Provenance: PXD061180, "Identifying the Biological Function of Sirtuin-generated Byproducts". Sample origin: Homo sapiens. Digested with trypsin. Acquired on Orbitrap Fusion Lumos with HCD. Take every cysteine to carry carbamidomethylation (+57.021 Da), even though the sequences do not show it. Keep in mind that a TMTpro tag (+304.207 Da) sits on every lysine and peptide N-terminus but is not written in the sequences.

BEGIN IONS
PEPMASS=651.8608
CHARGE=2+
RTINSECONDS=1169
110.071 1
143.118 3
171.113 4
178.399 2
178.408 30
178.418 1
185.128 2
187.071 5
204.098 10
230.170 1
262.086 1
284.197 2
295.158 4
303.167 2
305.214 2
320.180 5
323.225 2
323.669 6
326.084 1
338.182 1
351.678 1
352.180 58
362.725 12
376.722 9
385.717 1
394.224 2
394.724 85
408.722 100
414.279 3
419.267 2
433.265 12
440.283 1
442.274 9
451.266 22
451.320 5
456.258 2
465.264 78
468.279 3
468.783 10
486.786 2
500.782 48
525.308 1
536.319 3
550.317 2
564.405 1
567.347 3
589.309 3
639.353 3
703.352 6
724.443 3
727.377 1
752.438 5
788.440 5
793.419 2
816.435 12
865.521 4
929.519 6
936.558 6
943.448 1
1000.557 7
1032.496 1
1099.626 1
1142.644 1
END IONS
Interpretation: HM[+15.9949]GGILAVAN
Match confidence: secure
Modifications: oxidation on M2
Formula: C50[13C]7H96N14[15N]2O16S
Calculated mass: 1301.7086 Da
Cleavages seen: 7 of 9
Precursor neutral mass: 1301.707 Da
Order not fixed by the main ion series: A9-N10
Ions assigned:
| m/z | ion |
|---|---|
| 110.071 | imm H |
| 143.118 | internal GI-CO |
| 171.113 | internal GI |
| 185.128 | internal LA |
| 187.071 | y2-NH3 |
| 204.098 | y2 |
| 262.086 | internal M[+15.9949]GG |
| 284.197 | internal GIL |
| 303.167 | y3 |
| 305.214 | cleaved tag |
| 408.722 | b5++ |
| 414.279 | a1 |
| 442.274 | b1 |
| 456.258 | b6-H2O++ |
| 465.264 | b6++ |
| 500.782 | b7++ |
| 525.308 | b2-CH4SO |
| 550.317 | b8++ |
| 589.309 | b2 |
| 639.353 | b4-CH4SO |
| 703.352 | b4 |
| 752.438 | b5-CH4SO |
| 788.440 | a5 |
| 816.435 | b5 |
| 865.521 | b6-CH4SO |
| 929.519 | b6 |
| 936.558 | b7-CH4SO |
| 1000.557 | b7 |
| 1099.626 | b8 |